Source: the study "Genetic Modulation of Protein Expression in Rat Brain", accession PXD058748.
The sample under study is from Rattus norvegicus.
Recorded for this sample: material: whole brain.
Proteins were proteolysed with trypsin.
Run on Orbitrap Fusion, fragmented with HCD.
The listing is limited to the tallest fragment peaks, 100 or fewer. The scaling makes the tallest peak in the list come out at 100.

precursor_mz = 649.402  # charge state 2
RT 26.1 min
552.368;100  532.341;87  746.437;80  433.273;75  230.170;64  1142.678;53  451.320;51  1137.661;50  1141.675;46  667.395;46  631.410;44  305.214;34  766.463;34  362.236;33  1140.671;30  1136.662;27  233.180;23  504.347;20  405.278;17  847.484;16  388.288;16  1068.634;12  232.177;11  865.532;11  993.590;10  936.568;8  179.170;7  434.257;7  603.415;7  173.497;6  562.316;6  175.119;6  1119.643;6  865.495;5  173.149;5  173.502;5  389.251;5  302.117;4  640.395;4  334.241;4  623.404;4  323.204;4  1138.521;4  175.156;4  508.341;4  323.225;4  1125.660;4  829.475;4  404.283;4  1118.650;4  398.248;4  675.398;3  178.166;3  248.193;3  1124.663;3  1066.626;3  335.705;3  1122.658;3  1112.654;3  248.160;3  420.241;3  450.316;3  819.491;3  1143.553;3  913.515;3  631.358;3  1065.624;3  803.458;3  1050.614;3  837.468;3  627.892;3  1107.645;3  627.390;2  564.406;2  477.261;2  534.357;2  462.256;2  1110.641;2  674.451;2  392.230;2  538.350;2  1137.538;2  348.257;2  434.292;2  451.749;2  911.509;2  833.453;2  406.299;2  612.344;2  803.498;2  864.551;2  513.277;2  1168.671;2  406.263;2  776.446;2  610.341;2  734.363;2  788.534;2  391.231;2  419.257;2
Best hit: (+304.21)-GAVVDTK(+304.21), 99%
Modified residues: a TMTpro tag on the N-terminus and a TMTpro tag on K7
Monoisotopic mass: 1296.7898 Da
Matched intensity: 55%
Cleavages seen: 6 of 6
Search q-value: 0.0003
Organism: Rattus norvegicus
Neutral mass: 1296.789 Da
Fragment matches: 451.320 (y(1)) | 552.368 (y(2)) | 667.395 (y(3)) | 766.463 (y(4)) | 865.532 (y(5)) | 936.568 (y(6)) | 362.236 (b(1)) | 433.273 (b(2)) | 532.341 (b(3)) | 631.410 (b(4)) | 746.437 (b(5)) | 847.484 (b(6)) | 434.292 (y(1)-NH3) | 534.357 (y(2)-H2O) | 829.475 (b(6)-H2O) | 334.241 (a(1)) | 405.278 (a(2)) | 504.347 (a(3)) | 603.415 (a(4)) | 819.491 (a(6)) | 640.395 (precursor-H2O 2+) | 305.214 (intact tag)